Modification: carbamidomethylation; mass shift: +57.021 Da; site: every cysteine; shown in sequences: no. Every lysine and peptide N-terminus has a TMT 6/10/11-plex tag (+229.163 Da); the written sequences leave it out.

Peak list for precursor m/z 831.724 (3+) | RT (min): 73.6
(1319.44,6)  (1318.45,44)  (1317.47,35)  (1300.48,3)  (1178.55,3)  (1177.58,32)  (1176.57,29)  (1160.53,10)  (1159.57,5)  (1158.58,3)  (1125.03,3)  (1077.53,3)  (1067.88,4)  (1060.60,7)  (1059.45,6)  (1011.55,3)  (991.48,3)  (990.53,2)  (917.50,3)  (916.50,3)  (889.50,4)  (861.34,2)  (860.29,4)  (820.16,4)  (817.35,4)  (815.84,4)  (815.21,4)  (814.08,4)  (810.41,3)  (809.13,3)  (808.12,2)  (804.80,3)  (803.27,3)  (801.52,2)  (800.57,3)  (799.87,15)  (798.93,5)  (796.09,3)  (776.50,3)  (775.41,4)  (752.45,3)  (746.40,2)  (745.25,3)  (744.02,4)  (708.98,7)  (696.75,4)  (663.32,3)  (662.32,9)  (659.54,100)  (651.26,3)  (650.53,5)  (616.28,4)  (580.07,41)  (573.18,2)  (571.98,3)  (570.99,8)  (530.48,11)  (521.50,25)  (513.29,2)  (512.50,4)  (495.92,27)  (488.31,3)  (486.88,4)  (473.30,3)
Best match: DIGM[Oxidation]LNTSVPNDMDEQQNAR
Conf.: 99%
Other contenders: none close
PTMs: oxidation on M4 | Calculated monoisotopic mass: 2492.1474 Da | Intensity explained: 43% | Cleavages seen: 10 of 19 | Protein: F-box only protein 30 (FBXO30, Q8TB52) | Precursor neutral mass: 2492.150 Da | Order not fixed by the main ion series: D1-M4, P10-D12, D14-E15, Q17-R20
Assignments: 488.31 -> y4, 495.92 -> b7 2+ or y8 2+, 616.28 -> y5, 659.54 -> y11 2+, 662.32 -> b4, 663.32 -> b4 isotope, 708.98 -> y12 2+, 775.41 -> b5, 860.29 -> y7, 861.34 -> y7 isotope, 889.50 -> b6, 916.50 -> y16 2+, 990.53 -> b7, 991.48 -> y8, 1077.53 -> b8, 1158.58 -> b9-H2O, 1176.57 -> b9, 1317.47 -> y11

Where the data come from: Sample source (organism): Homo sapiens. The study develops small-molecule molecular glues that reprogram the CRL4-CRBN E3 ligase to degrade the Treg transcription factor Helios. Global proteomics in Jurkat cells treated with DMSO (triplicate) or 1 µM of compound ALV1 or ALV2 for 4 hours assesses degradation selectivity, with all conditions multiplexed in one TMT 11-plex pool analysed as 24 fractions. Sample conditions: run type: fraction series; strain: Jurkat; material: cells; health: T-cell acute lymphoblastic leukemia cell line; time: 4 hours; tmt channels: vehicle (DMSO) x3, ALV1 1 µM, ALV2 1 µM; fraction: 5. Digestion: trypsin. Spectra were recorded on Orbitrap Fusion Lumos using CID fragmentation. Low-resolution MS/MS; allow 0.5 m/z on fragment masses.